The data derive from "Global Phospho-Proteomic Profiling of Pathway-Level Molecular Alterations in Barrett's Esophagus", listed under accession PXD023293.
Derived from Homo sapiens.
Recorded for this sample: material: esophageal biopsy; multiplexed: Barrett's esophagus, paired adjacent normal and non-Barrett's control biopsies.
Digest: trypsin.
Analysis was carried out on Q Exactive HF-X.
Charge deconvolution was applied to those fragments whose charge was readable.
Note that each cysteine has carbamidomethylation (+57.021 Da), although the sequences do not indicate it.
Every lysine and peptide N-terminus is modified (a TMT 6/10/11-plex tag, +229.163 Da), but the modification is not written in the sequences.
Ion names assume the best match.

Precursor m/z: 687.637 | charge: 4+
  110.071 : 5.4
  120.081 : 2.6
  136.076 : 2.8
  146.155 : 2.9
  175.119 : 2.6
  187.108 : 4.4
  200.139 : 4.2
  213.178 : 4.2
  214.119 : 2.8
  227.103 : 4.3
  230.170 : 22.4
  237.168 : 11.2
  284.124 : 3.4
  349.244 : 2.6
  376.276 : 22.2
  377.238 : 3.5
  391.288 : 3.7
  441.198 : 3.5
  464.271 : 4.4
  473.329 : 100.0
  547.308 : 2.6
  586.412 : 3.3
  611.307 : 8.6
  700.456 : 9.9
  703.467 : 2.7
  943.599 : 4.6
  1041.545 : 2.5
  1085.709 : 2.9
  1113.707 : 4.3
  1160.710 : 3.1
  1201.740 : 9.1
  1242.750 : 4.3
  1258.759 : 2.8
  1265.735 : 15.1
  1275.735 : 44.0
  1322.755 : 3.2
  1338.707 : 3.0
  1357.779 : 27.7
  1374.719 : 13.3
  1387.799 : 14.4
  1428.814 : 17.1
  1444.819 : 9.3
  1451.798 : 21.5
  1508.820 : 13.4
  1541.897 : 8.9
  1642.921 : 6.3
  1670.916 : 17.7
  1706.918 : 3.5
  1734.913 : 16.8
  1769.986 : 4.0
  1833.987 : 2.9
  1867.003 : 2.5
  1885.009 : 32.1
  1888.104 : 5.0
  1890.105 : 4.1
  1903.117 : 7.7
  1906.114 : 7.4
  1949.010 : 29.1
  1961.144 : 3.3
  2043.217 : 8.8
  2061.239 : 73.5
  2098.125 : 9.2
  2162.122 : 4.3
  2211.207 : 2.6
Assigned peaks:
F immonium: 120.081
tag ion: 230.170
y2(2+): 237.168
internal-EGP: 284.124
a1: 349.244
y1: 376.276
b1: 377.238
internal-PEVD: 441.198
b2: 464.271
y2: 473.329
b3-CH4SO: 547.308
y3: 586.412
b3: 611.307
y4: 700.456
b7-CH4SO: 1201.740
b8-CH4SO: 1258.759
b7: 1265.735
b8: 1322.755
b9-CH4SO: 1387.799
b10-CH4SO: 1444.819
b9: 1451.798
b10: 1508.820
b12-CH4SO: 1670.916
a12: 1706.918
b12: 1734.913
b13-CH4SO: 1769.986
b13: 1833.987
b14-CH4SO: 1885.009
b14: 1949.010
b16-CH4SO: 2098.125
b16: 2162.122
b17-CH4SO: 2211.207
Possible sequences:
  FSM(+15.99)PSLKGEGPEVDVNLPK (99%)
Modified residues: oxidation on M3
Formula: C115[13C]12H206N25[15N]3O36S
Calculated monoisotopic mass: 2746.5184 Da
Explained intensity: 58%
Backbone bonds with an ion: 14 of 18
Taxon: Homo sapiens
Neutral mass: 2746.519 Da